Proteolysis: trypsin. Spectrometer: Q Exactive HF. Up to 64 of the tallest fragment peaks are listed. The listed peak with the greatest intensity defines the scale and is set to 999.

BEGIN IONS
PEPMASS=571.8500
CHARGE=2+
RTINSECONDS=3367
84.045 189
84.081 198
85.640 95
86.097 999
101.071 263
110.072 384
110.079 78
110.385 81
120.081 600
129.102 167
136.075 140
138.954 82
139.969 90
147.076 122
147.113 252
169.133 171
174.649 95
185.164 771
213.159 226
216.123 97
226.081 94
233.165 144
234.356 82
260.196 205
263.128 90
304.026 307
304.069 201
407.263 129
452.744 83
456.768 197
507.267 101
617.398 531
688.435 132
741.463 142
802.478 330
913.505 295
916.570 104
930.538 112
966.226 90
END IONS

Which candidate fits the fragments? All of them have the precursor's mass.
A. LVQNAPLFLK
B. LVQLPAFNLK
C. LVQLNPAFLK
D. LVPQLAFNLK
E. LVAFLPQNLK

Candidate A: LVQNAPLFLK. Matched b and y ions per candidate: 8 for A, 5 for B, 6 for C, 4 for D and 4 for E.

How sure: confident, 99%
Marked peaks: L/I immonium 86.097, a_2 185.164, F immonium 120.081, y_5 617.398, y_7 802.478, y_8-NH3 913.505, Q immonium 101.071, y_1 147.113, b_2 213.159, y_2 260.196, K-NH3 immonium 84.081, Q-NH3 immonium 84.045, y_1-H2O 129.102, y_6 688.435, y_3 407.263, y_8 930.538